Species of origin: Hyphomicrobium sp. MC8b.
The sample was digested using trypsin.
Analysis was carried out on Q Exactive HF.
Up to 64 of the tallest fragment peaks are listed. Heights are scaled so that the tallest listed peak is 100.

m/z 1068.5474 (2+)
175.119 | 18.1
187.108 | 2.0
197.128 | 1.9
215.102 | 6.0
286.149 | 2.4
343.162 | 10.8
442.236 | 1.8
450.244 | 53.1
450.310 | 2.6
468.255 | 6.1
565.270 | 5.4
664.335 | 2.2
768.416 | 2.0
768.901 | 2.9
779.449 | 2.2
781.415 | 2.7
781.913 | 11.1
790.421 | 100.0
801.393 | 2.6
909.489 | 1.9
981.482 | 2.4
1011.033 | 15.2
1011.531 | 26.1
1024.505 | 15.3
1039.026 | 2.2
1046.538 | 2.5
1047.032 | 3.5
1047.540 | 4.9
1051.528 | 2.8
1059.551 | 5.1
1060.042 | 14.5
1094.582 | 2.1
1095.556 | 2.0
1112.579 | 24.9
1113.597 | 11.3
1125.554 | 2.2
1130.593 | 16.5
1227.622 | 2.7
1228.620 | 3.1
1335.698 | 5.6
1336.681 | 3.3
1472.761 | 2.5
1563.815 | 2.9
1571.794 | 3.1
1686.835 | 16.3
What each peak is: y1 +R at 175.119, y3 +FQ at 450.244, y4 +D at 565.270, y5 +V at 664.335, y6 +H at 801.393, y8 +PL at 1011.531, y9 +T at 1112.579, y10 +D at 1227.622, y13++ +PVR at 790.421, y17++ at 1011.033, b2 +DV at 215.102, b3 +Q at 343.162, b4 +V at 442.236, b8 at 909.489, b9 +D at 1024.505, b10 +T at 1125.554, b12 +PL at 1335.698, b13 +H at 1472.761, b14 +V at 1571.794, b15 +D at 1686.835, b17++ +FQ at 981.482, y2-NH3 at 286.149, y9-H2O at 1094.582, y9-NH3 at 1095.556, y13-H2O++ at 781.415, y13-NH3++ at 781.913, a2 at 187.108, p-H2O++ at 1059.551, p-NH3++ at 1060.042, PV internal at 197.128, DPVR internal at 468.255, y10 iso1 at 1228.620
Candidate sequences:
#1 DVQVDPVRDTPLHVDFQR, 0.99
Molecular formula: C93H146N28O30; Calculated monoisotopic mass: 2135.0760 Da; Precursor mass error: +2.0 ppm; Share of listed intensity explained: 86%; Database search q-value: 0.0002; Order taken from the database: P6-R8, P11-L12, F16-Q17